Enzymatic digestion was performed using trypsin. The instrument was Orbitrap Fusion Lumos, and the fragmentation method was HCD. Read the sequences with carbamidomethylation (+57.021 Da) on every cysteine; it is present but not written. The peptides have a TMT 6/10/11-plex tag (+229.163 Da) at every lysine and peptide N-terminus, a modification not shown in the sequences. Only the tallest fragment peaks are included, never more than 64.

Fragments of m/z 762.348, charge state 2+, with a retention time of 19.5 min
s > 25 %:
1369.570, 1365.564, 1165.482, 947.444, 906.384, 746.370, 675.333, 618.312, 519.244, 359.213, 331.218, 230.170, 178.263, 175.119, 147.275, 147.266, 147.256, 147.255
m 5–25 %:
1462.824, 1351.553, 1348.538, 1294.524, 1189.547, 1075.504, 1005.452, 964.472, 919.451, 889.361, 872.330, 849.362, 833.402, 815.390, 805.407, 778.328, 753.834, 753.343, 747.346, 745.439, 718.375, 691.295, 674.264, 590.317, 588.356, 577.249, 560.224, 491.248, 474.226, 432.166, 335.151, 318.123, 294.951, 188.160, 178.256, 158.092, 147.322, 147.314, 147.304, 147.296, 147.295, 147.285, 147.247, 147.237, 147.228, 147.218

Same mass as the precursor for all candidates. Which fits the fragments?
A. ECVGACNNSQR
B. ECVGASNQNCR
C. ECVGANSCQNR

B, that is, ECVGASNQNCR.

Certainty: confident, 99%
Peak labels: 175.119 y1 +R; 335.151 y2 +C; 577.249 y4 +QN; 691.295 y5 +N; 778.328 y6 +S; 849.362 y7 +A; 906.384 y8 +G; 1005.452 y9 +V; 1165.482 y10 +C; 359.213 b1 +E; 519.244 b2 +C; 618.312 b3 +V; 675.333 b4 +G; 746.370 b5 +A; 833.402 b6 +S; 947.444 b7 +N; 1075.504 b8 +Q; 1189.547 b9 +N; 158.092 y1-NH3; 318.123 y2-NH3; 432.166 y3-NH3; 560.224 y4-NH3; 674.264 y5-NH3; 889.361 y8-NH3; 815.390 b6-H2O; 331.218 a1; 491.248 a2; 590.317 a3; 718.375 a5; 805.407 a6; 919.451 a7; 753.343 prec-H2O(2+); 753.834 prec-NH3(2+); 230.170 tag ion